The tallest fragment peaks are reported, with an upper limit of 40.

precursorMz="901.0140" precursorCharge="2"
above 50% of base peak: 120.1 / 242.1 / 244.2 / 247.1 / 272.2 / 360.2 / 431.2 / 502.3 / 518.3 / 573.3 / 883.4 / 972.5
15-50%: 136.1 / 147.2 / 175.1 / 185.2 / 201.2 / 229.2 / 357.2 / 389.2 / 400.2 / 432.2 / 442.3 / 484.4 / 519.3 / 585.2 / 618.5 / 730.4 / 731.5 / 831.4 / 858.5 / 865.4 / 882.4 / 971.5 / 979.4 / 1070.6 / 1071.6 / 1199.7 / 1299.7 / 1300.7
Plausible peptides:
- (ac)-FGLAATQVLQLVETLR (0.90)
Mods: acetylation on the N-terminus | Formula: C82H137N21O24 | Monoisotopic mass: 1800.0145 Da | Precursor mass error: -0.6 ppm | Explained intensity: 44% | Bonds covered: 11 of 15 | Residues whose order the peaks leave open: F1-G2, T6-Q7, L11-V12, T14-L15
Annotation: 431.2 -> b4; 360.2 -> b3; 518.3 -> y4; 120.1 -> imm. F; 247.1 -> b2; 502.3 -> b5; 389.2 -> y3; 971.5 -> y8; 585.2 -> b6-H2O; 731.5 -> b7; 858.5 -> y7; 175.1 -> y1; 1071.6 -> b10; 730.4 -> y6; 1299.7 -> y11; 484.4 -> b5-H2O; 1070.6 -> y9

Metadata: Protein digestion was performed with trypsin. Run on Orbitrap Fusion Lumos. Fragment tolerance: 0.5 m/z.